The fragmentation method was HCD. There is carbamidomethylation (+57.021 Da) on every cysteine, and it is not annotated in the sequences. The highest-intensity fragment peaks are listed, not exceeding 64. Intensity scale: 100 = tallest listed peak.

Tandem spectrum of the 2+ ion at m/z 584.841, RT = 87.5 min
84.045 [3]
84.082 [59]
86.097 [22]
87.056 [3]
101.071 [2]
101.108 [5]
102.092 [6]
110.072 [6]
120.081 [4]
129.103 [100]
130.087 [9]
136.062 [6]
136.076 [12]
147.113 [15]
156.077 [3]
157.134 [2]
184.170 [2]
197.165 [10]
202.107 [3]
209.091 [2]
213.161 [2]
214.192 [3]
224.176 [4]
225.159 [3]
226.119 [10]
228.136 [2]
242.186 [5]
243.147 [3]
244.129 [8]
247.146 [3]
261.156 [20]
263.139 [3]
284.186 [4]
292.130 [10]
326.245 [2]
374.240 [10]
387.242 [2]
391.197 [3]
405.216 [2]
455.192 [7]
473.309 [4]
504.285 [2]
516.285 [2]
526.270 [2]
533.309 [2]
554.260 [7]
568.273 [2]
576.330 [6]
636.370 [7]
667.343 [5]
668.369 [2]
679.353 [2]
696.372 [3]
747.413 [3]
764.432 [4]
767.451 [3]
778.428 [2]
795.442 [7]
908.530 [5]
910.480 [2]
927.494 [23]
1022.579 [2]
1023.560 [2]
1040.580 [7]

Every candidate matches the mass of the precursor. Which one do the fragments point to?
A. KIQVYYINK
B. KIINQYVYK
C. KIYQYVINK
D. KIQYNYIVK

Option C, KIYQYVINK.

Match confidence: 0.99
Peak annotations: 147.113 y1 | 261.156 y2 | 374.240 y3 | 473.309 y4 | 636.370 y5 | 764.432 y6 | 927.494 y7 | 1040.580 y8 | 242.186 b2 | 533.309 b4 | 696.372 b5 | 795.442 b6 | 908.530 b7 | 129.103 y1-H2O | 130.087 y1-NH3 | 243.147 y2-H2O | 244.129 y2-NH3 | 1023.560 y8-NH3 | 224.176 b2-H2O | 225.159 b2-NH3 | 387.242 b3-H2O | 516.285 b4-NH3 | 679.353 b5-NH3 | 101.108 a1 | 214.192 a2 | 767.451 a6 | 576.330 precursor-NH3²⁺ | 213.161 internal VI | 228.136 internal IN | 263.139 internal YV | 292.130 internal YQ | 391.197 internal QYV | 405.216 internal IYQ | 455.192 internal YQY | 504.285 internal QYVI | 554.260 internal YQYV | 568.273 internal IYQY | 84.045 immonium Q-NH3 | 84.082 immonium K-NH3 | 86.097 immonium L/I | 87.056 immonium N | 101.071 immonium Q | 136.076 immonium Y